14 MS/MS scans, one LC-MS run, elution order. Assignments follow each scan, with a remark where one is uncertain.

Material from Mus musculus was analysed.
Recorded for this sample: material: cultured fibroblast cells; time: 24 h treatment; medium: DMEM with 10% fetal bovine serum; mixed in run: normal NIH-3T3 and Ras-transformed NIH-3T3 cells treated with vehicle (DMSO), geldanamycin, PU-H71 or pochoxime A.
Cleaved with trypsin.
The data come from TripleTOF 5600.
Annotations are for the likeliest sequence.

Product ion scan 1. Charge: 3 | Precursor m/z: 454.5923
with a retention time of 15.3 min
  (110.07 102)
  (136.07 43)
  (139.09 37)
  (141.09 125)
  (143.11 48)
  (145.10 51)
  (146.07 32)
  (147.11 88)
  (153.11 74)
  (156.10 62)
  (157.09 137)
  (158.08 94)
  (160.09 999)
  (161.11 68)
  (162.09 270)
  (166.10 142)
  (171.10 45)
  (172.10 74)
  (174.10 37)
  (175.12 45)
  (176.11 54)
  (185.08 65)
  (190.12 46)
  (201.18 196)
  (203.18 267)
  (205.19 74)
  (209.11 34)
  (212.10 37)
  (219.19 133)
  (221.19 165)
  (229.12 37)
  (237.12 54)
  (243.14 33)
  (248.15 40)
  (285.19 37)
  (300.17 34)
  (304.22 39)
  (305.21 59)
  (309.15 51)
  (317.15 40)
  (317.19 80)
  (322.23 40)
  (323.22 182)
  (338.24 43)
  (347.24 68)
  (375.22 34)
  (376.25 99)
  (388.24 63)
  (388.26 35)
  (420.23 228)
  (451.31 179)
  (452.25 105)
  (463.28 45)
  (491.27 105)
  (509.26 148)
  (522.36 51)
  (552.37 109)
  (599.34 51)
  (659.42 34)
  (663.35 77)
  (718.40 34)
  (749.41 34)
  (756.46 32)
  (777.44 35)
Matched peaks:
- cleaved tag, 305.21
- y1, 451.31
- b1, 452.25
- b2-H2O, 491.27
- b2, 509.26
- y2, 552.37
- b4-CH4SO, 599.34
- b4, 663.35
- y4, 756.46
Top hit: [iTRAQ8plex]-M[Oxidation]GPGFTK[iTRAQ8plex] [90%]
Theoretical neutral mass: 1360.7634 Da; Bond coverage: 6 of 6; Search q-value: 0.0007; Source protein: Prostaglandin G/H synthase 1 (Ptgs1, P22437); Species: Mus musculus; Order taken from the database: none

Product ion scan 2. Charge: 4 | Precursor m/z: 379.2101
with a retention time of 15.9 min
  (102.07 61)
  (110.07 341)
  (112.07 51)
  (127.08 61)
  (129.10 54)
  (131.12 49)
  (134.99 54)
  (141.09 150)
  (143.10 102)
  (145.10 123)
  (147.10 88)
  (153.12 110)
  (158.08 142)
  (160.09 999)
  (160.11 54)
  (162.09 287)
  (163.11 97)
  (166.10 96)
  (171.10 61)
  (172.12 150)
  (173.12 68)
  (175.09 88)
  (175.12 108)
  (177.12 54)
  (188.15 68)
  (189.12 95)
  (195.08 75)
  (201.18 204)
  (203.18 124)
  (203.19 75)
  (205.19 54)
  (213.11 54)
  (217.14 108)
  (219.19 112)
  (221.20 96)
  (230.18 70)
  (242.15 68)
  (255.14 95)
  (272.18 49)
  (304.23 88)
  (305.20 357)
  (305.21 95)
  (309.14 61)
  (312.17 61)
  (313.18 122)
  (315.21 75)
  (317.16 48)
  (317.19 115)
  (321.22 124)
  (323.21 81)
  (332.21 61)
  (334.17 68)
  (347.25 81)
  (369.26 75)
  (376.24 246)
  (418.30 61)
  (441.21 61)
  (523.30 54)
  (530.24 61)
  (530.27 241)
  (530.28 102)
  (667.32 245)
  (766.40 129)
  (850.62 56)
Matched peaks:
- imm. H, 110.07
- y1, 175.12
- y2-NH3, 255.14
- y2, 272.18
- y3-NH3, 312.17
- y7^2, 334.17
- b1, 376.24
- y6, 530.27
- y7, 667.32
- y8, 766.40
Top hit: [iTRAQ8plex]-AMLQVHGGSGPR [99%]
Theoretical neutral mass: 1512.8138 Da; Bond coverage: 6 of 11; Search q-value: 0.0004; Source protein: Basement membrane-specific heparan sulfate proteoglycan core protein (Hspg2, Q05793); Species: Mus musculus; Order taken from the database: M2-Q4, G7-G10

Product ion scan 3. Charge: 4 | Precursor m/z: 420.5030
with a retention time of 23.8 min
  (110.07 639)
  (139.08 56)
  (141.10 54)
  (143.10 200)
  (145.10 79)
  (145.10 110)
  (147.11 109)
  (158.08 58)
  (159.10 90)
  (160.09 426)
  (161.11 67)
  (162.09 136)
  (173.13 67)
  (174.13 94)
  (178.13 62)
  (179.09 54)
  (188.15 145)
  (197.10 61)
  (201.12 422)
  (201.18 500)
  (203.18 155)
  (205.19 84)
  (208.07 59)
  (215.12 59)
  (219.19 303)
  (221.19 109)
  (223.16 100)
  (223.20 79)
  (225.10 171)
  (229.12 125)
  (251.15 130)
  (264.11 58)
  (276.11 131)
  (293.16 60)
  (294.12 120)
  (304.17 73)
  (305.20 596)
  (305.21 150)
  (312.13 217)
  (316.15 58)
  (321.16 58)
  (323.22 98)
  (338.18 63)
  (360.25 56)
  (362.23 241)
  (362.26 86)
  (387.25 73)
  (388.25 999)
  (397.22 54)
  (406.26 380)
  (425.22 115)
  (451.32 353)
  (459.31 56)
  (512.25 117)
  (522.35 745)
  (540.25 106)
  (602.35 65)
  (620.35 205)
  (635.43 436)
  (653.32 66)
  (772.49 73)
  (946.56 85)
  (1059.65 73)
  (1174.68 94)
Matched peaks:
- imm. H, 110.07
- int(SSH-H2O), 294.12
- cleaved tag, 305.21
- int(SSH), 312.13
- int(SHL), 338.18
- b1, 406.26
- y1, 451.32
- y2, 522.35
- b3-H2O, 602.35
- b3, 620.35
- y3, 635.43
- y4, 772.49
- y6, 946.56
- y7, 1059.65
- y8, 1174.68
Top hit: [iTRAQ8plex]-TVDLSSHLAK[iTRAQ8plex] [99%]
Theoretical neutral mass: 1677.9875 Da; Bond coverage: 8 of 9; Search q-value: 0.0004; Source protein: Dolichyl-diphosphooligosaccharide--protein glycosyltransferase subunit 1 (Rpn1, Q91YQ5); Species: Mus musculus; Order taken from the database: none

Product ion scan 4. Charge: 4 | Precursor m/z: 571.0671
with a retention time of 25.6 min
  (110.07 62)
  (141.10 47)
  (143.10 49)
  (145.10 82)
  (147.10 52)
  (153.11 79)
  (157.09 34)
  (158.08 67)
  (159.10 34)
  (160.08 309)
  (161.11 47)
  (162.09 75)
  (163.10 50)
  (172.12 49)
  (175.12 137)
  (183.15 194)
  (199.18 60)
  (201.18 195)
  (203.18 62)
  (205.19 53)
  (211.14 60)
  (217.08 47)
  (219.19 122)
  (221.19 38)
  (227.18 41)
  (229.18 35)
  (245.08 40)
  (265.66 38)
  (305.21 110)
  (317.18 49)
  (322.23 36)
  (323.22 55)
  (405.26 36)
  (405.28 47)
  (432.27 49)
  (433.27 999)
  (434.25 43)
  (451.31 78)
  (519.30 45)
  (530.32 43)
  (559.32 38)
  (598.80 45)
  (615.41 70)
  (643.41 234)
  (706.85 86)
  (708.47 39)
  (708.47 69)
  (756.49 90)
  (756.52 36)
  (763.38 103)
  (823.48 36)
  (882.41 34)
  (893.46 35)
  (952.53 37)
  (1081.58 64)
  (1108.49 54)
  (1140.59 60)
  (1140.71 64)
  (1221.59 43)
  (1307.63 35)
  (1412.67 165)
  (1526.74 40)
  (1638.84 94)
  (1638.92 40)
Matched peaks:
- y1, 175.12
- int(PL-CO), 183.15
- int(PL), 211.14
- int(ED), 245.08
- cleaved tag, 305.21
- a1, 405.28
- b1, 433.27
- b2, 530.32
- y7^2, 598.80
- a3, 615.41
- b3, 643.41
- y3, 708.47
- b4, 756.49
- y10^2, 763.38
- y4, 823.48
- y5, 952.53
- y6, 1081.58
- y8-H2O, 1307.63
- y9, 1412.67
- y11, 1638.84
Top hit: [iTRAQ8plex]-QPLLLSEDEEDTK[iTRAQ8plex]R [99%]
Theoretical neutral mass: 2280.2423 Da; Bond coverage: 11 of 13; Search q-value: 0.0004; Source protein: Eukaryotic translation initiation factor 3 subunit C (Eif3c, Q8R1B4); Species: Mus musculus; Order taken from the database: S6-E7, T12-K13

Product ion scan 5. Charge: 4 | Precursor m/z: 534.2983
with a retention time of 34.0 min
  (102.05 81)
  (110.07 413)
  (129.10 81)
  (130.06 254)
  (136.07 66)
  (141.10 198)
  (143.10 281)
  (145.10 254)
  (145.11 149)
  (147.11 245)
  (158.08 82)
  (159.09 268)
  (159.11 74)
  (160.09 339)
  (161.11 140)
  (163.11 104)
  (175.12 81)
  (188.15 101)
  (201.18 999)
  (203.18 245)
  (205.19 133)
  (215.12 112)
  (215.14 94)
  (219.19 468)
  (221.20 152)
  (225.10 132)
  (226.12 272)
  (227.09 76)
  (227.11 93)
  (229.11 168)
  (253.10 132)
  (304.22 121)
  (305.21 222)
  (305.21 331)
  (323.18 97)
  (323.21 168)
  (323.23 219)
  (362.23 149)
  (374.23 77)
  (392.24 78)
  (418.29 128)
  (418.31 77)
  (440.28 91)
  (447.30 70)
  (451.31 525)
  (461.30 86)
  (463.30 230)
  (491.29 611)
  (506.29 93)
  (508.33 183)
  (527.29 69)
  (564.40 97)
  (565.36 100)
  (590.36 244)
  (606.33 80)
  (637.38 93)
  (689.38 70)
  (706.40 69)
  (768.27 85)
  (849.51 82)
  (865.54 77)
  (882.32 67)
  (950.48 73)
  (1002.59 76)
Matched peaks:
- imm. H, 110.07
- imm. W, 159.09
- cleaved tag, 305.21
- y1, 451.31
- a1, 463.30
- b1, 491.29
- y2, 564.40
- b2, 590.36
- y5, 865.54
- y6, 1002.59
Top hit: [iTRAQ8plex]-WVPQMADHSDVLK[iTRAQ8plex] [90%]
Theoretical neutral mass: 2133.1502 Da; Bond coverage: 6 of 12; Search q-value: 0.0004; Source protein: Hydroxymethylglutaryl-CoA lyase, mitochondrial (Hmgcl, P38060); Species: Mus musculus; Order taken from the database: P3-D7, S9-V11

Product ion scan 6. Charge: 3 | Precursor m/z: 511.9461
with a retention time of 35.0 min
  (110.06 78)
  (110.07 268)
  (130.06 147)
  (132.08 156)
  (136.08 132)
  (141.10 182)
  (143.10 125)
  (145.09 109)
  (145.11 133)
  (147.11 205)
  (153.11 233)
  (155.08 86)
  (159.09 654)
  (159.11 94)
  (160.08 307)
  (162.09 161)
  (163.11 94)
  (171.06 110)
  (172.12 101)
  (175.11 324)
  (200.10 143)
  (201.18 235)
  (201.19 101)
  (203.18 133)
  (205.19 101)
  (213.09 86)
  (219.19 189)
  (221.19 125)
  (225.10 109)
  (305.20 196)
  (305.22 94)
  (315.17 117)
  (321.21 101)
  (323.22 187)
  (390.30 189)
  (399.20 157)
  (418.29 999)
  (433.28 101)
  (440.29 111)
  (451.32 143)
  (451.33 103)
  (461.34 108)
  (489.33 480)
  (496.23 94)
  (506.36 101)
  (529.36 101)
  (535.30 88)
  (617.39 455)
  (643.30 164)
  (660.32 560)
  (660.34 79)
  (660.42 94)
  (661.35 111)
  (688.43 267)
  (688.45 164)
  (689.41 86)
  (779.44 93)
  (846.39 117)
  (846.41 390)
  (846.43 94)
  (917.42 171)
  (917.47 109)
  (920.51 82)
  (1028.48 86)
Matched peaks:
- imm. H, 110.07
- imm. W, 159.09
- int(AQ), 200.10
- int(SH), 225.10
- a1, 390.30
- y3, 399.20
- b1, 418.29
- a2, 461.34
- b2, 489.33
- y4-NH3, 496.23
- b3, 617.39
- y5-NH3, 643.30
- y5, 660.32
- b4, 688.43
- y6, 846.41
- y7, 917.42
- y8-NH3, 1028.48
Top hit: [iTRAQ8plex]-LAQAWFNSHR [99%]
Theoretical neutral mass: 1532.8155 Da; Bond coverage: 6 of 9; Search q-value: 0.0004; Source protein: PAT complex subunit CCDC47 (Ccdc47, Q9D024); Species: Mus musculus; Order taken from the database: F6-N7, S8-R10

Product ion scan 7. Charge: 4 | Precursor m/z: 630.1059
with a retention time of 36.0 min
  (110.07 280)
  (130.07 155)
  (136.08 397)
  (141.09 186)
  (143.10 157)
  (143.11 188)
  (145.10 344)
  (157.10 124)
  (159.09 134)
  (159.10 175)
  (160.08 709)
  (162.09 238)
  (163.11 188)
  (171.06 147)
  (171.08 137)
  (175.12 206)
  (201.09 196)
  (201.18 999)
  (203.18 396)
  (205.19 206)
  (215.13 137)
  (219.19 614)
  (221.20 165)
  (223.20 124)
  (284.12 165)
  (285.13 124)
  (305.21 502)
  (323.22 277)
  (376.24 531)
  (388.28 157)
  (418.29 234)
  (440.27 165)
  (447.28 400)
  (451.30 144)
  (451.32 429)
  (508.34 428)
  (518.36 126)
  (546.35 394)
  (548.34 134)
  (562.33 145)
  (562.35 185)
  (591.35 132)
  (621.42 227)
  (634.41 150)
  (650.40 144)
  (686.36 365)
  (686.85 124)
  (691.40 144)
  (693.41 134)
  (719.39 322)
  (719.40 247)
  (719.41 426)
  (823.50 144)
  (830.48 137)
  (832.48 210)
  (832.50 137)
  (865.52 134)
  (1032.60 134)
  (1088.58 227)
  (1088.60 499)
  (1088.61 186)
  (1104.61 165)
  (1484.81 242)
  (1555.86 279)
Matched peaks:
- b1, 418.29
- y1, 451.32
- y2-NH3, 562.35
- y3, 650.40
- b10^2, 686.36
- b7, 1088.60
- b11, 1484.81
- b12, 1555.86
Top hit: [iTRAQ8plex]-LRDGNLDPGELAVAAAAQK[iTRAQ8plex] [90%]
Theoretical neutral mass: 2516.4172 Da; Bond coverage: 7 of 18; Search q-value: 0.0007; Source protein: Valine--tRNA ligase, mitochondrial (Vars2, Q3U2A8); Species: Mus musculus; Order taken from the database: R2-D7, P8-E10, V13-A16, A17-Q18

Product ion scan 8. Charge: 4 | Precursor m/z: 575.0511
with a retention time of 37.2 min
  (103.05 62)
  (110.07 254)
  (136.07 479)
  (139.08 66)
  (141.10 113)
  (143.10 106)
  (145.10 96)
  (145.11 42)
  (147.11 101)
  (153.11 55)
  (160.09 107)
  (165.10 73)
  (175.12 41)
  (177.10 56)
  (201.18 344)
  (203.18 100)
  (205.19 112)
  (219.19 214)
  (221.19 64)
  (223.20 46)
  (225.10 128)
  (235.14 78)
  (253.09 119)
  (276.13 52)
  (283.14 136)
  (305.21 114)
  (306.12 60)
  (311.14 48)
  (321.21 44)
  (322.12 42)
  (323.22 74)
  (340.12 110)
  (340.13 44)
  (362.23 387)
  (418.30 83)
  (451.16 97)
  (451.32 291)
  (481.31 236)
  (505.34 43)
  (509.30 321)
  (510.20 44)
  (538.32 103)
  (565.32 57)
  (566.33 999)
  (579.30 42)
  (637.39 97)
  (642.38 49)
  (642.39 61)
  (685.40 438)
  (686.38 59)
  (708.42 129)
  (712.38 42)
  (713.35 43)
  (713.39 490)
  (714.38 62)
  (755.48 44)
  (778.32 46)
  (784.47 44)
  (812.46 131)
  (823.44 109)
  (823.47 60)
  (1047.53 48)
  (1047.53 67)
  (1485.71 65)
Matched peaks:
- imm. H, 110.07
- imm. Y, 136.07
- int(SH), 225.10
- int(HD), 253.09
- int(YF-CO), 283.14
- int(YF), 311.14
- int(SHD), 340.12
- b1, 362.23
- y1, 451.32
- a2, 481.31
- b2, 509.30
- a3, 538.32
- b3, 566.33
- y8-H2O^2, 579.30
- y3, 637.39
- a4, 685.40
- y4, 708.42
- b4, 713.39
- b5, 812.46
- y5, 823.44
- y7, 1047.53
- y10, 1485.71
Top hit: [iTRAQ8plex]-GFGFVYFQSHDAADK[iTRAQ8plex] [99%]
Theoretical neutral mass: 2296.1738 Da; Bond coverage: 10 of 14; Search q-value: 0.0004; Source protein: Heterogeneous nuclear ribonucleoprotein A0 (Hnrnpa0, Q9CX86); Species: Mus musculus; Order taken from the database: Y6-Q8, S9-H10, A13-D14

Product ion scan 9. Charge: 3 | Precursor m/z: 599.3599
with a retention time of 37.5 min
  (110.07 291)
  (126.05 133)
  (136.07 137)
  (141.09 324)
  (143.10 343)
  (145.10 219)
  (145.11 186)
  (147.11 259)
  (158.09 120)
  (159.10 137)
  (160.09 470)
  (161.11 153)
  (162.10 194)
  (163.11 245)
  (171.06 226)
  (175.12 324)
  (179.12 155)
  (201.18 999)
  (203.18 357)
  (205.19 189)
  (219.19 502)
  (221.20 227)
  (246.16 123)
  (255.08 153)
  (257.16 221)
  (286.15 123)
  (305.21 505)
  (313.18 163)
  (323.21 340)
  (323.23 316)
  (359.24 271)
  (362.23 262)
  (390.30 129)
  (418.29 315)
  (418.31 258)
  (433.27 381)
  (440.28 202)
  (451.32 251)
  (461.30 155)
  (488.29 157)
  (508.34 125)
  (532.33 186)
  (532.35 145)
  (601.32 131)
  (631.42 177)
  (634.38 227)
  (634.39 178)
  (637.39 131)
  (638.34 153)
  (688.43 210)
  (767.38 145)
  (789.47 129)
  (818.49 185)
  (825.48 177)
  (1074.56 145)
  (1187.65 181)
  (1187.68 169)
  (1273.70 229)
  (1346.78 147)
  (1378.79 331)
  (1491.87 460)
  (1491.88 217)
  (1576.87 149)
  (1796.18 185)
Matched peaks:
- y1-NH3, 158.09
- y1, 175.12
- y2, 246.16
- y3, 359.24
- a1, 390.30
- b1, 418.29
- b3, 634.38
- y8-H2O^2, 637.39
- y9, 1378.79
Top hit: [iTRAQ8plex]-ISEIEK[iTRAQ8plex]EIAR [90%]
Theoretical neutral mass: 1795.0665 Da; Bond coverage: 5 of 9; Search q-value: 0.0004; Source protein: Developmentally-regulated GTP-binding protein 2 (Drg2, Q9QXB9); Species: Mus musculus; Order taken from the database: S2-E3, I4-E7

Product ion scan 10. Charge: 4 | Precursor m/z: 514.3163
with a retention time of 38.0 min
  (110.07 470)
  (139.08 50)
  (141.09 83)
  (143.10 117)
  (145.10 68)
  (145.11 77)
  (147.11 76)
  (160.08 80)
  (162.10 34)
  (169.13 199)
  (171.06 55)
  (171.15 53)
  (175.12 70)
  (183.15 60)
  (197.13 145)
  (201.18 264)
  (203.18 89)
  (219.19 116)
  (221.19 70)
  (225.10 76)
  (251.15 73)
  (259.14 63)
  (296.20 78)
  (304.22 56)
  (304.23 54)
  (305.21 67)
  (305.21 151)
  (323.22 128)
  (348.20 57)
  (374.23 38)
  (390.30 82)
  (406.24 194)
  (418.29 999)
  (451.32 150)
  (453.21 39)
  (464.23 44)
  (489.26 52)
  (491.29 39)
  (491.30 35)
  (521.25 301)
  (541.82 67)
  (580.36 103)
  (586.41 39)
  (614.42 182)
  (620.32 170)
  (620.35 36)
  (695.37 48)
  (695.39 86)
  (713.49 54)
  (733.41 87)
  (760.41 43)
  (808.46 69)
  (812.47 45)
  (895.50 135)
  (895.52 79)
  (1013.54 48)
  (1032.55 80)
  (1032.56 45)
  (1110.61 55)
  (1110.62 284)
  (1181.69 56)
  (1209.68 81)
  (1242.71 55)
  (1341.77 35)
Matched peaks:
- imm. H, 110.07
- int(PVV), 296.20
- y3^2, 348.20
- a1, 390.30
- b1, 418.29
- y1, 451.32
- int(HSLD), 453.21
- y2, 580.36
- a3, 586.41
- b3, 614.42
- y3, 695.39
- b4, 713.49
- y4, 808.46
- y5, 895.50
- y6, 1032.56
- y8, 1242.71
- y9, 1341.77
Top hit: [iTRAQ8plex]-LPVVVPLHSLDEK[iTRAQ8plex] [99%]
Theoretical neutral mass: 2053.2397 Da; Bond coverage: 10 of 12; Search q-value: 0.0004; Source protein: ATP-dependent clpX-like chaperone, mitochondrial (Clpx, Q9JHS4); Species: Mus musculus; Order taken from the database: P2-V3, P6-L7

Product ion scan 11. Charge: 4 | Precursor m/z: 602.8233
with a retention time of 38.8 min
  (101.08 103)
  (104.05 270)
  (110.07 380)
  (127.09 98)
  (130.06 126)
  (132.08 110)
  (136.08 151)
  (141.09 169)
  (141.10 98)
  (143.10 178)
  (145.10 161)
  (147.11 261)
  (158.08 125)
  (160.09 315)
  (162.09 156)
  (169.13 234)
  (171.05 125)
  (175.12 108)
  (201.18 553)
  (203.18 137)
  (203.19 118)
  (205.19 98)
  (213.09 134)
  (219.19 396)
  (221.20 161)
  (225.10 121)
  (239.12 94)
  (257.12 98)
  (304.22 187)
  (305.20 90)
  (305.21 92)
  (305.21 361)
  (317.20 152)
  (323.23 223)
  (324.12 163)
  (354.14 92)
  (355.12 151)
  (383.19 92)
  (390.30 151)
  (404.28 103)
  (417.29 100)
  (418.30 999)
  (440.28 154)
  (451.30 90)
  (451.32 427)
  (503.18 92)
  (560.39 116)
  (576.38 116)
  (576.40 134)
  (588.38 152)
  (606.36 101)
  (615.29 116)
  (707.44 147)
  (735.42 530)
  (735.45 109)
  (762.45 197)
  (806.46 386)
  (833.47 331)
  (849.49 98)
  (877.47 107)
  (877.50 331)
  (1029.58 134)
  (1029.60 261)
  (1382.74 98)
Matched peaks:
- imm. M, 104.05
- imm. H, 110.07
- cleaved tag, 305.21
- a1, 390.30
- b1, 418.30
- y1, 451.32
- a2, 576.38
- y2, 588.38
- b3, 735.42
- y4, 762.45
- b4, 806.46
- y5, 833.47
- b5, 877.50
- y7, 1029.60
- y10-H2O, 1382.74
Top hit: [iTRAQ8plex]-LWMAAMQQDPVASSHK[iTRAQ8plex] [99%]
Theoretical neutral mass: 2407.2602 Da; Bond coverage: 9 of 15; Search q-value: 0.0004; Source protein: Glutathione S-transferase omega-1 (Gsto1, O09131); Species: Mus musculus; Order taken from the database: W2-M3, M6-D9, P10-V11

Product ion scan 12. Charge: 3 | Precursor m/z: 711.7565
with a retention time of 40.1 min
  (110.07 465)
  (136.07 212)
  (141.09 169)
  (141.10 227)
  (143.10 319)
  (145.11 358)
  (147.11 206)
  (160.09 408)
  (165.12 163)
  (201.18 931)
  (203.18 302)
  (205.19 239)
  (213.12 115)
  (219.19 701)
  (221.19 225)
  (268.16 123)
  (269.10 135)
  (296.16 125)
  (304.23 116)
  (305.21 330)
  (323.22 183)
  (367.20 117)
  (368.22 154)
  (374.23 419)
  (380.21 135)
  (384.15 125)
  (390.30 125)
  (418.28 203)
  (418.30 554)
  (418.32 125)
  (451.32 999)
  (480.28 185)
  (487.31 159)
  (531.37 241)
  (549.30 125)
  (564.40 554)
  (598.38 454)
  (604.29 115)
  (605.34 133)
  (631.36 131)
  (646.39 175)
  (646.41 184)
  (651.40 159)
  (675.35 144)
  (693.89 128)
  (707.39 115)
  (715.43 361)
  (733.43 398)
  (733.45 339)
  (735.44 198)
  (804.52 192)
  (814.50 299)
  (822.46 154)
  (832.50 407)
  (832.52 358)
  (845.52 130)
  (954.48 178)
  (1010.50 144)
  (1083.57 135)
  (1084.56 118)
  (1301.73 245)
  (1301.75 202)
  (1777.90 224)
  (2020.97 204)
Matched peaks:
- imm. H, 110.07
- int(PPTA), 367.20
- a1, 390.30
- b1, 418.30
- y1, 451.32
- b2, 531.37
- y2, 598.38
- b3, 646.41
- b4-H2O, 715.43
- b4, 733.43
- y3, 735.44
- b5-H2O, 814.50
- y4, 822.46
- b5, 832.50
- y9, 1301.75
Top hit: [iTRAQ8plex]-LLDSVPPTAISHFK[iTRAQ8plex] [99%]
Theoretical neutral mass: 2132.2455 Da; Bond coverage: 9 of 13; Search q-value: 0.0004; Source protein: Nucleolar RNA helicase 2 (Ddx21, Q9JIK5); Species: Mus musculus; Order taken from the database: P6-I10

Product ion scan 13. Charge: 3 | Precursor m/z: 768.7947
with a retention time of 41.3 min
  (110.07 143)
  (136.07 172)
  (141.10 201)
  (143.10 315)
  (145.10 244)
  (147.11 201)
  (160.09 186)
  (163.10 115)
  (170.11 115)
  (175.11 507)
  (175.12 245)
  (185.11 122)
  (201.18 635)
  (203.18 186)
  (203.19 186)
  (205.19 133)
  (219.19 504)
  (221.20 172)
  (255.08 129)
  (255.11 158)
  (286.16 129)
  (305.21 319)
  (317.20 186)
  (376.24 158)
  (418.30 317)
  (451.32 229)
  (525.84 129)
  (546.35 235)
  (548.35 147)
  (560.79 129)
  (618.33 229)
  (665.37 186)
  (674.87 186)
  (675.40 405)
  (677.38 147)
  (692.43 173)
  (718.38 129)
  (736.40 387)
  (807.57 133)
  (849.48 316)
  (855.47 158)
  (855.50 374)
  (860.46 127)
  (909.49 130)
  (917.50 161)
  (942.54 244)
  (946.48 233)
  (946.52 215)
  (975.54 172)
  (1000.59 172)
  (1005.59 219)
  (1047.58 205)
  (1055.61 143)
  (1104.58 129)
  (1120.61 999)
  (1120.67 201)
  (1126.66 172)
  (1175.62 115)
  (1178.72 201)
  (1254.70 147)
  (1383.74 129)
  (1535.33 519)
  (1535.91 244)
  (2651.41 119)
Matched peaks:
- y1, 175.12
- cleaved tag, 305.21
- b4^2, 525.84
- y7, 855.50
- y8, 942.54
- b13-NH3^2, 1000.59
- y9, 1055.61
- y10, 1126.66
- b5, 1178.72
- y11, 1254.70
- y12, 1383.74
Top hit: [iTRAQ8plex]-AK[iTRAQ8plex]LEQALSPEVLELR [90%]
Theoretical neutral mass: 2303.3674 Da; Bond coverage: 7 of 14; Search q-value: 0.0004; Source protein: BolA-like protein 1 (Bola1, Q9D8S9); Species: Mus musculus; Order taken from the database: A1-L3, P9-L14

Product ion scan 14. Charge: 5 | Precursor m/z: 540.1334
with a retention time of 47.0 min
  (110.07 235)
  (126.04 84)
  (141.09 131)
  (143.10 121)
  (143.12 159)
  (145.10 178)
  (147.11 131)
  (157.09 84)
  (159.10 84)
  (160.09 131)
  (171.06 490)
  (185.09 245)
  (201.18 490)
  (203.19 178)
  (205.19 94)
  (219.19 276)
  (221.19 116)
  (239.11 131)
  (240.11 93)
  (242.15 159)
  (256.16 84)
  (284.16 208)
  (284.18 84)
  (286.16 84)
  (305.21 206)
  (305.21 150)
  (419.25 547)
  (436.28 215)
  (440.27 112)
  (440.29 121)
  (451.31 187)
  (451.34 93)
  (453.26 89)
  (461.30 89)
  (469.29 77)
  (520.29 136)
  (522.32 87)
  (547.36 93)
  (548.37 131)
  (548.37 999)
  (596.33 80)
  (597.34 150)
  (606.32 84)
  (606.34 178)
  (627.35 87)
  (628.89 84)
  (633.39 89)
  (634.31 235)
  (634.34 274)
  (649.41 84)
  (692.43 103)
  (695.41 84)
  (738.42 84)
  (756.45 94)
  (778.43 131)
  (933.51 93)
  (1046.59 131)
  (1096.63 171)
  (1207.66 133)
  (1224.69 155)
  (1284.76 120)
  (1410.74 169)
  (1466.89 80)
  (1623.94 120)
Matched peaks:
- b2, 185.09
- a3, 256.16
- b3, 284.16
- cleaved tag, 305.21
- y2, 548.37
Top hit: [Acetyl]-AAVLQQVLERPELNK[iTRAQ8plex]LPK[iTRAQ8plex] [60%]; alternatively none of these [40%]